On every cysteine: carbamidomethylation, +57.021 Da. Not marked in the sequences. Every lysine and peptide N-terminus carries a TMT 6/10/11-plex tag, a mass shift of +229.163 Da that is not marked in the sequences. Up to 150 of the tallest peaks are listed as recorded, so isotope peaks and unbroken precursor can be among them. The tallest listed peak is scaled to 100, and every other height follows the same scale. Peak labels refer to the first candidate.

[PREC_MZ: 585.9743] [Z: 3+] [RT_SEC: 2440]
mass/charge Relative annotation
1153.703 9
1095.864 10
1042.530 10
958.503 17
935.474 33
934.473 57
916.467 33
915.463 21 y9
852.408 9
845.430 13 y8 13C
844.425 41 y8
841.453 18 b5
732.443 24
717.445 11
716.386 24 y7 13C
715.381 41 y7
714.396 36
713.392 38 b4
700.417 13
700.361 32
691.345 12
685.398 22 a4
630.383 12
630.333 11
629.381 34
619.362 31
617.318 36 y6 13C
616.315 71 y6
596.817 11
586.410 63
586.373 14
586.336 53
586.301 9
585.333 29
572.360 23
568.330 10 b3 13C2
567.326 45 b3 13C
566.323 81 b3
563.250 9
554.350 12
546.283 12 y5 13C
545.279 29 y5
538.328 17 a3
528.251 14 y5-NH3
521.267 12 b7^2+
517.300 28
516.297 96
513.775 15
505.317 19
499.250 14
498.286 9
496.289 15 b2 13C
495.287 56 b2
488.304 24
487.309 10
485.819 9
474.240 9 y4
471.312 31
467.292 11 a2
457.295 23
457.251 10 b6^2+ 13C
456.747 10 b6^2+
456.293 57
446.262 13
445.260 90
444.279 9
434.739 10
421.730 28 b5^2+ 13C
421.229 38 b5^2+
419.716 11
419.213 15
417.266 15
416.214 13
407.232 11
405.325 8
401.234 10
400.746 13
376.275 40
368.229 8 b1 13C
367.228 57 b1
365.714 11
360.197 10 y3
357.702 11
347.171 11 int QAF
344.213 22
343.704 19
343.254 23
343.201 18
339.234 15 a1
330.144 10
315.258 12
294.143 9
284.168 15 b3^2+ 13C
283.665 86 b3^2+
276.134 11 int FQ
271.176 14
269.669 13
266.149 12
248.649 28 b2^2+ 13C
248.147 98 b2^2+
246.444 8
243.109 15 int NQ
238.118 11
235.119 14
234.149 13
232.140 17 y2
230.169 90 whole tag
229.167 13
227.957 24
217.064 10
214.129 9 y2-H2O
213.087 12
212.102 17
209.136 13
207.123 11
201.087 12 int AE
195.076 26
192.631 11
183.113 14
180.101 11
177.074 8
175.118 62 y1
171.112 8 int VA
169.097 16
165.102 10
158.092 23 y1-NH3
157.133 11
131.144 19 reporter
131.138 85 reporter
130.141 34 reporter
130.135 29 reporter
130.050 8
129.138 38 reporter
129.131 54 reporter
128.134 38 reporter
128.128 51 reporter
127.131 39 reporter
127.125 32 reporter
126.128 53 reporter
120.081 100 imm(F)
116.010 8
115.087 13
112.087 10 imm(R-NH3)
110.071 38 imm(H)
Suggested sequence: HQAFQAEVAANQGR
Match probability: 99%
Modified residues: only the fixed ones
Formula: C72[13C]4H119N24[15N]O23
Mass error: -0.3 ppm
Intensity explained: 53%
Backbone bonds with an ion: 13 of 13
Source protein: Karst, isoform E (kst, A8JNJ6)
Residues: 2339-2352
Species: Drosophila melanogaster
Neutral mass: 1754.901 Da
Residues whose order the peaks leave open: none

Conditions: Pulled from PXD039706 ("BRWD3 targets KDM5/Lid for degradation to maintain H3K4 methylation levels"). In terms of species, the sample is from Drosophila melanogaster. Experimental condition: material: embryos; time: 18-24 h after egg laying; extract: anti-HA immunoprecipitation; mixed conditions: BRWD3-HA IP and Oregon-R control IP, 3 replicates each. Digestion of the proteins employed trypsin. Acquired on Orbitrap Fusion with HCD.